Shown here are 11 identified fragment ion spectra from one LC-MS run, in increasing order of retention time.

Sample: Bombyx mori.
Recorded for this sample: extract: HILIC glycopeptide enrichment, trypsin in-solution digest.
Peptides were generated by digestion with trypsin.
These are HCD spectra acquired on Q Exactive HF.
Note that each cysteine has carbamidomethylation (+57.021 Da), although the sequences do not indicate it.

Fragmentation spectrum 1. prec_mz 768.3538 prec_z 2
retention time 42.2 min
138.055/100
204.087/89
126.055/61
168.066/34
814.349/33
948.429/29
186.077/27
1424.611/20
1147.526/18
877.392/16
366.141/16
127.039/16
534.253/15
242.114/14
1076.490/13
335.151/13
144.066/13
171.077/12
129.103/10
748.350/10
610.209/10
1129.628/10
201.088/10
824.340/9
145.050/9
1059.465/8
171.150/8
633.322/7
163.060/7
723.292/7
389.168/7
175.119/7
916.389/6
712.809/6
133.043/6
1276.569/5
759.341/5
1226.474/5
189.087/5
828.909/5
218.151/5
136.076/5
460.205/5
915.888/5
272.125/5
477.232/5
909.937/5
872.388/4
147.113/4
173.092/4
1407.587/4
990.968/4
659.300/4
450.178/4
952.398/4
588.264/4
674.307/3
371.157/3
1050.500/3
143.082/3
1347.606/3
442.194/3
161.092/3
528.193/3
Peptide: STAEAQAEDVGSGDAK (prob. 0.99)
Labelled peaks:
mz,ion
948.429,y(10)
1147.526,y(12)
877.392,y(9)
534.253,y(6)
242.114,b(3)-H2O
1076.490,y(11)
171.077,b(2)-H2O
129.103,y(1)-H2O
748.350,y(8)
1059.465,b(11)
633.322,y(7)
389.168,b(4)
1276.569,y(13)
759.341,parent-H2O++
189.087,b(2)
218.151,y(2)
460.205,b(5)
272.125,int AEA
477.232,y(5)
147.113,y(1)
659.300,b(7)
588.264,b(6)
674.307,y(14)++
371.157,b(4)-H2O
1347.606,y(14)
442.194,b(5)-H2O
161.092,a(2)

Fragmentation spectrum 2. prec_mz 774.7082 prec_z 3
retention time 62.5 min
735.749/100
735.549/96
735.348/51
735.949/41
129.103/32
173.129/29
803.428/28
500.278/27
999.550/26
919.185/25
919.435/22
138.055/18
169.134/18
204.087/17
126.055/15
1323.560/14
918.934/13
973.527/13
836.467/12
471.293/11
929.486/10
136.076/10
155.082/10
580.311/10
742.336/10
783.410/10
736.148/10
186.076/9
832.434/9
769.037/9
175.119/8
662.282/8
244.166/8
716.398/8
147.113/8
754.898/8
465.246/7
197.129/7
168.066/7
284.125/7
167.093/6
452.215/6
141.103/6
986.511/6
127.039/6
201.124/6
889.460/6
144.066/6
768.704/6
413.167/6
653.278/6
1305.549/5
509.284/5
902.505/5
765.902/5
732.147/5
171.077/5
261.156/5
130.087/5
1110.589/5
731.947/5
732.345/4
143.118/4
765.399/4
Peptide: GSSPGVQHNEGDGTPVSGSTPLGGK (prob. 0.90)
Labelled peaks:
mz,ion
129.103,y(1)-H2O
803.428,y(9)
500.278,y(11)++
999.550,y(11)
919.435,y(19)++
1323.560,b(14)
471.293,y(5)
769.037,parent-NH3+++
662.282,b(14)++
716.398,y(8)
147.113,y(1)
768.704,parent-H2O+++
653.278,b(14)-H2O++
1305.549,b(14)-H2O
902.505,y(10)
261.156,y(3)
130.087,y(1)-NH3
732.345,b(8)-H2O

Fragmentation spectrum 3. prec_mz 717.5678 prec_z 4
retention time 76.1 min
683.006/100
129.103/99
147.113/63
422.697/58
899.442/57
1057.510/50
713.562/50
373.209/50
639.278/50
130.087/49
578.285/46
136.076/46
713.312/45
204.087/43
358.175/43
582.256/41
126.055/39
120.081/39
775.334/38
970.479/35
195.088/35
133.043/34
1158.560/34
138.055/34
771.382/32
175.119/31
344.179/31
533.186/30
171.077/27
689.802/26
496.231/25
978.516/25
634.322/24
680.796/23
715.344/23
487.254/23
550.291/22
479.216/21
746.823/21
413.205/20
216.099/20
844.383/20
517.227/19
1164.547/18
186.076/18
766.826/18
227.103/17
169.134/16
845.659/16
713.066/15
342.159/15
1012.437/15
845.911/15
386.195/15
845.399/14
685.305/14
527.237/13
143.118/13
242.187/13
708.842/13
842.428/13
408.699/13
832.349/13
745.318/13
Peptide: HGFHVHEFGDNTNGCTSAGAHFNPEK (prob. 0.99)
Labelled peaks:
mz,ion
129.103,y(1)-H2O
147.113,y(1)
422.697,b(7)++
899.442,y(8)
1057.510,y(10)
713.562,parent-NH3++++ M+1
373.209,y(3)
639.278,b(11)++
130.087,y(1)-NH3
578.285,b(5)
713.312,parent-NH3++++
358.175,b(6)++
582.256,b(10)++
120.081,imm(F)
775.334,b(14)++
970.479,y(9)
195.088,b(2)
133.043,imm(C(cam))
1158.560,y(11)
771.382,y(6)
689.802,b(12)++
496.231,b(8)++
634.322,y(5)
680.796,b(12)-H2O++
715.344,b(6)
487.254,y(4)
550.291,a(5)
479.216,b(4)
746.823,b(13)++
216.099,int NT
844.383,b(7)
517.227,b(14)+++
766.826,b(14)-NH3++
227.103,int PE
713.066,parent-H2O++++
342.159,b(3)
1012.437,y(19)++
386.195,y(6)++
832.349,b(23)+++

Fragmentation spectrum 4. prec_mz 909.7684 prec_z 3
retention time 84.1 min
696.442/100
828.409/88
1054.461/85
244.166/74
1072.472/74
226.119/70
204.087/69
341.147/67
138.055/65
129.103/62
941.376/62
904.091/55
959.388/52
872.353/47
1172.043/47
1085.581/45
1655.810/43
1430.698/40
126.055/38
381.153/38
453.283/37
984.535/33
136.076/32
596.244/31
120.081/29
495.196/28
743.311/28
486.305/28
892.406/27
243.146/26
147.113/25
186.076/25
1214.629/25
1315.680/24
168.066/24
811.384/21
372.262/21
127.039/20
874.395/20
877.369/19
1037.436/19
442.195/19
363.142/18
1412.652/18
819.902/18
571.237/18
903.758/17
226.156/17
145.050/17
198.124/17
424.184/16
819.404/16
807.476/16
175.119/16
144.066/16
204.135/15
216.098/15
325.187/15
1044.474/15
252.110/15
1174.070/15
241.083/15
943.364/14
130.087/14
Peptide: NEHNTFESLPQDTETCQPINKPK (prob. 0.99)
Labelled peaks:
mz,ion
696.442,y(6)
828.409,y(14)++
1054.461,b(9)-H2O
244.166,y(2)
1072.472,b(9)
226.119,int PQ
341.147,int PQD
129.103,y(1)-H2O
941.376,b(8)-H2O
904.091,parent-NH3+++
959.388,b(8)
872.353,b(7)
1085.581,y(9)
1655.810,y(14)
1430.698,y(12)
381.153,b(3)
453.283,int PINK
984.535,y(8)
596.244,b(5)
120.081,imm(F)
495.196,b(4)
743.311,b(6)
486.305,y(4)
243.146,int NK
147.113,y(1)
1214.629,y(10)
1315.680,y(11)
372.262,y(3)
442.195,int PQDT
363.142,b(3)-H2O
819.902,y(14)-NH3++
571.237,int PQDTE
903.758,parent-H2O+++
226.156,y(2)-H2O
198.124,int PQ-CO
819.404,y(14)-H2O++
807.476,y(7)-NH3
216.098,a(2)
325.187,int PIN
1044.474,a(9)
252.110,int HN
1174.070,y(20)++
130.087,y(1)-NH3

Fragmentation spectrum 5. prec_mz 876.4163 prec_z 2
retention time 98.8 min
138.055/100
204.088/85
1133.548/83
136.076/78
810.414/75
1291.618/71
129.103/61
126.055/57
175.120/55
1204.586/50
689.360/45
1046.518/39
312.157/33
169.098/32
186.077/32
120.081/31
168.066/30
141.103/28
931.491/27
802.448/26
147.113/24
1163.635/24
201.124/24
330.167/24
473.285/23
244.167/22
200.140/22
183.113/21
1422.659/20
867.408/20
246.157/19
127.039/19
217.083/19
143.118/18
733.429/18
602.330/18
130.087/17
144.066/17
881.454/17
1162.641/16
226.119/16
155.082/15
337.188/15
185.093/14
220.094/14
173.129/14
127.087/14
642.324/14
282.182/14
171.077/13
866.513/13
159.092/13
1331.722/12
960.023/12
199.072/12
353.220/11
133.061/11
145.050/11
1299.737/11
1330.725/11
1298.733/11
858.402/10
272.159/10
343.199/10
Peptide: LSEMSASDELSEAQVR (prob. 0.99)
Labelled peaks:
mz,ion
1133.548,y(10)
1291.618,y(12)
175.120,y(1)
1204.586,y(11)
689.360,y(6)
1046.518,y(9)
312.157,b(3)-H2O
931.491,y(8)
802.448,y(7)
201.124,b(2)
330.167,b(3)
473.285,y(4)
183.113,b(2)-H2O
1422.659,y(13)
867.408,parent-H2O++
602.330,y(5)
173.129,a(2)

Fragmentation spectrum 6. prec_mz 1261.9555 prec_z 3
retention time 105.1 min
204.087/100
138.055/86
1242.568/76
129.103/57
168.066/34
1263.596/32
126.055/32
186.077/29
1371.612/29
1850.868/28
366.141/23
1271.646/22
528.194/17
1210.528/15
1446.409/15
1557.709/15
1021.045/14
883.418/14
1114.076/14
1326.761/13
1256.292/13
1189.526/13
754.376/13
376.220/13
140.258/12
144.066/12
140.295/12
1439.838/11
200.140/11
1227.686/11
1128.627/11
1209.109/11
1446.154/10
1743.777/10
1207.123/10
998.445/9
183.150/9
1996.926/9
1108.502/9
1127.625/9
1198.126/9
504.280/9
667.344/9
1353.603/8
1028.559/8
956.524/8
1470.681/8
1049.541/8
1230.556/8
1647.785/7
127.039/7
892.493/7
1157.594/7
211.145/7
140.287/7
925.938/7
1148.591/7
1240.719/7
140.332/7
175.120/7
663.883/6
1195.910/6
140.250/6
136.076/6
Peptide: AKPILTTHEHVVLSEQQEGESVEPFDESYQTQK (prob. 0.99)
Labelled peaks:
mz,ion
1242.568,y(10)
129.103,y(1)-H2O
1371.612,y(11)
1271.646,b(23)++
1557.709,y(13)
1021.045,b(18)++
883.418,y(7)
1114.076,b(20)++
1326.761,b(12)
754.376,y(6)
376.220,y(3)
1439.838,b(13)
200.140,b(2)
1227.686,b(11)
1128.627,b(10)
1743.777,y(15)
1207.123,b(22)++
998.445,y(8)
1198.126,b(22)-H2O++
504.280,y(4)
667.344,y(5)
1353.603,y(11)-H2O
956.524,b(17)++
1470.681,y(12)
892.493,b(16)++
1157.594,b(21)++
1148.591,b(21)-H2O++
663.883,b(12)++
136.076,imm(Y)

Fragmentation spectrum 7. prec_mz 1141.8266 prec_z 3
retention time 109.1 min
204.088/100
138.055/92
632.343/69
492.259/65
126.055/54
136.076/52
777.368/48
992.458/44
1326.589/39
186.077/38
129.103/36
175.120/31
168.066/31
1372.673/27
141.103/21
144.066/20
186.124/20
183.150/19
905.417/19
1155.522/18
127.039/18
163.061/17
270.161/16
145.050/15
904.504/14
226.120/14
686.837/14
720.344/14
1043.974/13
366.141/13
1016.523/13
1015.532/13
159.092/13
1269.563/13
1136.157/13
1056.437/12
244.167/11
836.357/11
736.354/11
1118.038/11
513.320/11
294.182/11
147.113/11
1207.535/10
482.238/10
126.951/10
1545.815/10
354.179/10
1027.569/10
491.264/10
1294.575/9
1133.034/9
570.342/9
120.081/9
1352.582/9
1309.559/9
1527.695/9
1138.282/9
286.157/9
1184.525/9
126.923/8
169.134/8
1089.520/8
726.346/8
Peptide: GSQGGGYTQGYGGGYQTYDSLGNYSQGGGNPGYR (prob. 0.90)
Labelled peaks:
mz,ion
492.259,y(4)
136.076,imm(Y)
777.368,y(8)
992.458,y(10)
1326.589,y(13)
175.120,y(1)
1155.522,y(11)
720.344,y(7)
1269.563,y(12)
1136.157,parent-NH3+++
1056.437,b(11)
836.357,b(9)
1309.559,y(13)-NH3
1184.525,y(23)++

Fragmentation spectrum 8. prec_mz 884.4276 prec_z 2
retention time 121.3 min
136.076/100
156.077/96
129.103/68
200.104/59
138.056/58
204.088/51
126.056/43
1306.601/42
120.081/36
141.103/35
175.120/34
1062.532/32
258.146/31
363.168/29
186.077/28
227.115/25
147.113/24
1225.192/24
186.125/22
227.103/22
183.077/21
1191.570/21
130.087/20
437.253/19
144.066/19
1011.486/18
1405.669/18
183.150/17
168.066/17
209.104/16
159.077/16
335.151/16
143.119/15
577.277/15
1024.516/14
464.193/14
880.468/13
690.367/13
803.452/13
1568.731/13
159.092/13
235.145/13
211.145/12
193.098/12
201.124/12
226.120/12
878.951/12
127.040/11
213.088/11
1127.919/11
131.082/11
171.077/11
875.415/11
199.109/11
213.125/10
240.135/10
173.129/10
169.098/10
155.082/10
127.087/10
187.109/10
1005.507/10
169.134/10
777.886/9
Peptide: AQYVDEGSDILLECR (prob. 0.99)
Labelled peaks:
mz,ion
136.076,imm(Y)
200.104,b(2)
1306.601,y(11)
175.120,y(1)
1062.532,y(9)
363.168,b(3)
183.077,b(2)-NH3
1191.570,b(11)
1405.669,y(12)
335.151,y(2)
577.277,y(4)
464.193,y(3)
690.367,y(5)
803.452,y(6)
1568.731,y(13)
875.415,parent-H2O++
1005.507,y(8)

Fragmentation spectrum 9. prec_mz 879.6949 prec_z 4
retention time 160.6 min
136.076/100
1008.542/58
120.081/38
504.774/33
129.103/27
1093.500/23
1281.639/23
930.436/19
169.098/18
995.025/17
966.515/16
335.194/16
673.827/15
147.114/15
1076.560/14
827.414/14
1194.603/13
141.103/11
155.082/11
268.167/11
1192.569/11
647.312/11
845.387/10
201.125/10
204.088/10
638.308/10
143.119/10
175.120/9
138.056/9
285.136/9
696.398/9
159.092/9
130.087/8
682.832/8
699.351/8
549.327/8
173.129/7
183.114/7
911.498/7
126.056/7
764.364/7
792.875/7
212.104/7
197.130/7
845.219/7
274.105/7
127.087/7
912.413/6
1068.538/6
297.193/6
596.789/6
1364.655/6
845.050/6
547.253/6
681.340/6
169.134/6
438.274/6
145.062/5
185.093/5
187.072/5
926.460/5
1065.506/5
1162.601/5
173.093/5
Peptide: FHVDSISSGYVTAYGPGLINGVSGEPSQFTISTK (prob. 0.99)
Labelled peaks:
mz,ion
136.076,imm(Y)
1008.542,y(9)
120.081,imm(F)
504.774,y(9)++
129.103,y(1)-H2O
1093.500,b(10)
1281.639,y(12)
930.436,b(9)
995.025,y(20)++
966.515,y(19)++
335.194,y(3)
673.827,b(13)-H2O++
147.114,y(1)
1076.560,y(21)++
1194.603,y(11)
155.082,int GP
268.167,int PGL
1192.569,b(11)
647.312,b(12)++
201.125,int SI
638.308,b(12)-H2O++
285.136,b(2)
696.398,y(6)
130.087,y(1)-NH3
682.832,b(13)++
699.351,b(6)
549.327,y(5)
173.129,int SI-CO
183.114,int SI-H2O
764.364,b(14)++
792.875,b(15)++
212.104,int GPG
274.105,int SGE
127.087,int GP-CO
1068.538,b(21)++
596.789,b(11)++
1364.655,b(13)
547.253,b(10)++
681.340,b(6)-H2O
145.062,int SG
185.093,int PS
187.072,int GE
926.460,b(18)++
1065.506,a(10)
1162.601,y(23)++
173.093,int TA

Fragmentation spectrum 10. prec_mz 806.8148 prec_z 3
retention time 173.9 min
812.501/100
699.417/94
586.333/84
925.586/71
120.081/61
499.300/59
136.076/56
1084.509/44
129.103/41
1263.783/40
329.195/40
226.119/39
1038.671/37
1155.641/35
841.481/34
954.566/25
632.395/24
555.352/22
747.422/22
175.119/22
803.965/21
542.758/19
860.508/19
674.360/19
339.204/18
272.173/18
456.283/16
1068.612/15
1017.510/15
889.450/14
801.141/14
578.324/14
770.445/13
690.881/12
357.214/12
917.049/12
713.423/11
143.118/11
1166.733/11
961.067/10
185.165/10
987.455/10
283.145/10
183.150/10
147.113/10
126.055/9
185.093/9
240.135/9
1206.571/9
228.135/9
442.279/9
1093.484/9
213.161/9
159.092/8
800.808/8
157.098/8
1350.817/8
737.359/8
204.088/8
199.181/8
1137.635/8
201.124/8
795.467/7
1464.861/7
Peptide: KEVVVSAGAINSPQLLLLSGIGPR (prob. 0.99)
Labelled peaks:
mz,ion
812.501,y(8)
699.417,y(7)
586.333,y(6)
925.586,y(9)
499.300,y(5)
1263.783,y(12)
329.195,y(3)
226.119,int PQ
1038.671,y(10)
1155.641,b(12)
841.481,b(9)
954.566,b(10)
632.395,y(12)++
555.352,b(5)
747.422,b(15)++
175.119,y(1)
803.965,b(16)++
860.508,b(17)++
339.204,b(3)-H2O
272.173,y(2)
456.283,b(4)
1068.612,b(11)
801.141,parent-NH3+++
578.324,b(12)++
770.445,b(8)
690.881,b(14)++
357.214,b(3)
917.049,b(18)++
713.423,b(7)
1166.733,y(11)
185.093,int SP
240.135,b(2)-H2O
228.135,int IN
442.279,y(4)
800.808,parent-H2O+++
157.098,int SP-CO
1350.817,y(13)
1137.635,b(12)-H2O
201.124,int LS
1464.861,y(14)

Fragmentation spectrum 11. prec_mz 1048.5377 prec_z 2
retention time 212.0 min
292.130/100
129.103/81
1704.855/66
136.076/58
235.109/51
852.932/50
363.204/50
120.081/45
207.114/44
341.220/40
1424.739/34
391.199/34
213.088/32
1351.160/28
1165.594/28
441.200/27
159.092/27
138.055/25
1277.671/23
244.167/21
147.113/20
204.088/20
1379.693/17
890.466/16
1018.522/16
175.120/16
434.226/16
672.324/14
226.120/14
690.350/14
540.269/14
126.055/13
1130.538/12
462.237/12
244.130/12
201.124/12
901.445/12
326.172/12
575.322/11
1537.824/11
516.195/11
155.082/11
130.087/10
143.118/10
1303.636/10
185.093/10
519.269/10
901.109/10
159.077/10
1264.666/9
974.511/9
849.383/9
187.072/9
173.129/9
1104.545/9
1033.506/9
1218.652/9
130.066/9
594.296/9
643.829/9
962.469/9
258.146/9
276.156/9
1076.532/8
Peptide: DAEDKIFGFVLLNDWSAR (prob. 0.90)
Labelled peaks:
mz,ion
120.081,imm(F)
1424.739,y(12)
159.092,imm(W)
1277.671,y(11)
175.120,y(1)
672.324,b(6)
1537.824,y(13)
519.269,y(4)
159.077,a(2)
974.511,y(8)
187.072,b(2)
1104.545,b(10)-H2O
Probably mixed in: AYGVPDIDVFQTVDLWEK, 2+, precursor 1048.02. Ions: y(1) 147.113, b(2) 235.109, y(2) 276.156, b(3) 292.130, b(4) 391.199, y(3) 462.237, y(4) 575.322, y(5) 690.350, y(7) 890.466, y(8) 1018.522, y(9) 1165.594, y(10) 1264.666, y(11) 1379.693, y(14) 1704.855